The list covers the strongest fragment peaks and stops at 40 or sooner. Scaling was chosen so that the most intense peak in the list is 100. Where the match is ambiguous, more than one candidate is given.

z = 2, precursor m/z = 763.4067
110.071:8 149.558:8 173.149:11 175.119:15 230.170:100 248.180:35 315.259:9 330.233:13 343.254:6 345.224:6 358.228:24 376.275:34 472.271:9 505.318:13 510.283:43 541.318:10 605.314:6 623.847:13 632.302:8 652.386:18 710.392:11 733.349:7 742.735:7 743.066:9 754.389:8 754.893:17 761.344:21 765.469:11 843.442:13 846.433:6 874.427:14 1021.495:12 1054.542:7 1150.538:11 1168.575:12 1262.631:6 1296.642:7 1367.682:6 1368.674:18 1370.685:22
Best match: (tmt)-QNC(cam)ELFEK(tmt) (almost certain)
Formula: C61[13C]8H110N14[15N]2O20S | Calculated monoisotopic mass: 1524.8012 Da | Mass error: -1.5 ppm | Cleavages seen: 7 of 7 | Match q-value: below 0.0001
Peaks accounted for:
376.275,y1 +K(tmt)
505.318,y2 +E
652.386,y3 +F
765.469,y4 +L
1054.542,y6 +C(cam)E
1168.575,y7 +N
358.228,b1 +(tmt)-Q
472.271,b2 +N
632.302,b3 +C(cam)
761.344,b4 +E
874.427,b5 +L
1021.495,b6 +F
1150.538,b7 +E
330.233,a1
733.349,a4
846.433,a5
754.893,precursor-NH3++
230.170,whole tag

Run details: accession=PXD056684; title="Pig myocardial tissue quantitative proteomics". The sample originates from Sus scrofa domesticus. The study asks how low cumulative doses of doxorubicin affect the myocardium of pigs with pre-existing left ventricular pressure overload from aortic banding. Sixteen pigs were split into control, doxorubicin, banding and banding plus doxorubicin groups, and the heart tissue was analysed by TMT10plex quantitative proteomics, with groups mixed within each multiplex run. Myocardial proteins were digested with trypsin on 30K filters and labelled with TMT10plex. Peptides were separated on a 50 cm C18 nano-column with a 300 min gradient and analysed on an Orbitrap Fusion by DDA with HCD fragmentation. Sample details: strain: Large White; material: myocardial tissue. Protease for the digest: trypsin. Recorded with HCD fragmentation (instrument: Orbitrap Fusion).